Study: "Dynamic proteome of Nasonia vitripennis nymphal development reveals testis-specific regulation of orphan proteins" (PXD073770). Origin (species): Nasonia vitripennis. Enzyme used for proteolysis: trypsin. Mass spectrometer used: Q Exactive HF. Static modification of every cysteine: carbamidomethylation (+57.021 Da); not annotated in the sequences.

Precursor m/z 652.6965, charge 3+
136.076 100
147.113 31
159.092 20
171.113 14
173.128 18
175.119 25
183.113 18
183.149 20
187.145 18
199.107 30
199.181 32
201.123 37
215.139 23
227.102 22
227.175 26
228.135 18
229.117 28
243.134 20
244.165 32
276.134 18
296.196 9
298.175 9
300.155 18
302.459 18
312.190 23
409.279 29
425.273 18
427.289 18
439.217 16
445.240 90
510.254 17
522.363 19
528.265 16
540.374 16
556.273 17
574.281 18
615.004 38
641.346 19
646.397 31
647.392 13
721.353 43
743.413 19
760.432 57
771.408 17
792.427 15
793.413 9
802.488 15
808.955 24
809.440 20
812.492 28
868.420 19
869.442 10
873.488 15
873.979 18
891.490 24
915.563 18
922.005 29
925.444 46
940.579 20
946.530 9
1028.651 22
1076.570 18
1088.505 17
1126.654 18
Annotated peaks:
* 147.113 = y1+ +K
* 244.165 = y2+ +P
* 812.492 = y7+
* 940.579 = y8+ +K
* 1126.654 = y9+ +W
* 808.955 = y13++
* 873.488 = y14++ +E
* 922.005 = y15++ +P
* 615.004 = y15+++
* 743.413 = b12++
* 183.149 = a2+
* 312.190 = a3+
* 159.092 = W immonium
Sequences that fit:
#1 IPEFETLWKDLLLNPK, 90%
Chemical formula: C94H146N20O25; Error: -4.7 ppm; Backbone bonds with an ion: 9 of 15; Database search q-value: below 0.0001; Neutral mass: 1955.068 Da; Residues the ladder does not order: F4-L7, D10-L12, L13-N14
Further peaks fit a co-eluting peptide: EVLDALVEYGFFEPNSK, 3+, precursor 652.99. Ions: b2+ 229.117, y4+ 445.240, b5+ 528.265, y5+ 574.281, b6+ 641.346, y6+ 721.353, y7+ 868.420, y8+ 925.444, y9+ 1088.505